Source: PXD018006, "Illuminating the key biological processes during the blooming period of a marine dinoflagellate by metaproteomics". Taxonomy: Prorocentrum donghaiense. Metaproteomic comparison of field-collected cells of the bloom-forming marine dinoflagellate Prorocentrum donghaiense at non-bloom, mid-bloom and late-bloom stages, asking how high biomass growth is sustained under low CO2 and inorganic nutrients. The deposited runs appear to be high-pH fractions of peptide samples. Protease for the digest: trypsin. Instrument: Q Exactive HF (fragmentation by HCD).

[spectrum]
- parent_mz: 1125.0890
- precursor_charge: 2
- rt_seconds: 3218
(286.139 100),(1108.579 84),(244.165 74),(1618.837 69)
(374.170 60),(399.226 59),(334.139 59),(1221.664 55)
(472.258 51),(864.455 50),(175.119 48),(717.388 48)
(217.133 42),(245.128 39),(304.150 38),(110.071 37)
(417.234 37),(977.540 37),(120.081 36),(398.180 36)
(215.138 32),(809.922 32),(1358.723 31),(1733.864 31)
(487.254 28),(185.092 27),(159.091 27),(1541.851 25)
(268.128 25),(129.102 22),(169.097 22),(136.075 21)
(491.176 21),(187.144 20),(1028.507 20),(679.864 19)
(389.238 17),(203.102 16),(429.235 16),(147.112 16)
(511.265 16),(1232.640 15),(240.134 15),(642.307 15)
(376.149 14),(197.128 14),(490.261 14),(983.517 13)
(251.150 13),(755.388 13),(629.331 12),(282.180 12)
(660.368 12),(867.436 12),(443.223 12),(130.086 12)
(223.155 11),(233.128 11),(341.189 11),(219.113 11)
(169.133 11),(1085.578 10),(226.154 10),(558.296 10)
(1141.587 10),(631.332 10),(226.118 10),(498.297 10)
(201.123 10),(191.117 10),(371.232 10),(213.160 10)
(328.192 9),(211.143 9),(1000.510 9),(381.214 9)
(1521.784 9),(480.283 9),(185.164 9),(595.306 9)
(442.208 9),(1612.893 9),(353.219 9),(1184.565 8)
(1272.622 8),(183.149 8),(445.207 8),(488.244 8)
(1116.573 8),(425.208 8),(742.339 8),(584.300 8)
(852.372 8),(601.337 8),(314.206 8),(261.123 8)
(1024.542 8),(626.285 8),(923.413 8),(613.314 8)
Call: TTTLVDPYHIMLFGGLSVER
ID confidence: high, 99%
Elemental formula: C102H161N25O30S | Monoisotopic mass: 2248.1562 Da | Mass error: +3.2 ppm | Intensity explained: 59% | Bond coverage: 15 of 19 | Protein: RNA helicase (PCOR1329_LOCUS64937, A0ABN9WC76) | Observed mass: 2248.163 Da | Residues whose order the peaks leave open: G15-L16, S17-E19
Peak identities:
imm(H)	110.071
imm(F)	120.081
imm(Y)	136.075
y1	175.119
b2-H2O	185.092
LV-CO internal	185.164
TL-CO internal	187.144
TL-H2O internal	197.128
LS internal	201.123
b2	203.102
LV internal	213.160
TL internal	215.138
HI-CO internal	223.155
PY-CO internal	233.128
HI internal	251.150
PY internal	261.123
b3-H2O	286.139
b3	304.150
TLV internal	314.206
DPY internal	376.149
a4	389.238
PYH internal	398.180
b4-H2O	399.226
b4	417.234
TLVD internal	429.235
y4	490.261
PYHI internal	511.265
b6-H2O	613.314
b6	631.332
PYHIM internal	642.307
y6	660.368
y12++	679.864
y7	717.388
PYHIML internal	755.388
y14++	809.922
y8	864.455
y15++	867.436
y9	977.540
a9	1000.510
b9	1028.507
y10	1108.579
precursor-NH3++	1116.573
b10	1141.587
y11	1221.664
b11	1272.622
y12	1358.723
y13	1521.784
y14	1618.837
y15	1733.864